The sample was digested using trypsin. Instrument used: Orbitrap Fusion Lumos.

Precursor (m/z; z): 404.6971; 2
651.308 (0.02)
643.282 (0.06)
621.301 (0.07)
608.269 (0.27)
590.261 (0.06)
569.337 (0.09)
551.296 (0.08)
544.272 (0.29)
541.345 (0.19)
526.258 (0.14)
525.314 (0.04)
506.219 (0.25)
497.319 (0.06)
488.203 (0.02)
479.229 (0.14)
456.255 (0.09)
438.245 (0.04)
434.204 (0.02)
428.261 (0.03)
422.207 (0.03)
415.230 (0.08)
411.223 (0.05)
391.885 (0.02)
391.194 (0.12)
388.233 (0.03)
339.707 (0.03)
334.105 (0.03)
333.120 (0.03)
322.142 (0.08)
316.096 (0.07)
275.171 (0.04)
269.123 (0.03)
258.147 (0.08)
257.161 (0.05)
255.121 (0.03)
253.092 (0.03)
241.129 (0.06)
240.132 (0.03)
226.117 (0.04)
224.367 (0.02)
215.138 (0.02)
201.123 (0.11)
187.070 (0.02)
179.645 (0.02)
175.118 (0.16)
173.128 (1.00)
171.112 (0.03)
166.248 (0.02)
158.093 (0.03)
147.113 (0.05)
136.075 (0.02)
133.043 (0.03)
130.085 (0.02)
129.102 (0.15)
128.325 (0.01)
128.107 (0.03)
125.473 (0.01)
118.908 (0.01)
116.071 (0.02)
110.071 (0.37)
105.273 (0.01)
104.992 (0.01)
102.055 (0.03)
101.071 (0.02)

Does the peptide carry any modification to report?
Reportable modification: yes; oxidation on M5.

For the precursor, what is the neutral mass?
Using (m/z − 1.00728) × 2, the mass is 807.380 Da.

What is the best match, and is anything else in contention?
1. SLEGM[Oxidation]QK	0.99

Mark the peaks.
147.11 -> y1, 275.17 -> y2, 422.21 -> y3, 479.23 -> y4, 608.27 -> y5, 201.12 -> b2, 129.10 -> y1-H2O, 130.09 -> y1-NH3, 257.16 -> y2-H2O, 258.15 -> y2-NH3, 415.23 -> y4-CH4SO, 544.27 -> y5-CH4SO, 590.26 -> y5-H2O, 173.13 -> a2, 316.10 -> int(EGM[Oxidation]-H2O), 333.12 -> int(GM[Oxidation]Q), 334.11 -> int(EGM[Oxidation]), 101.07 -> imm. Q, 102.06 -> imm. E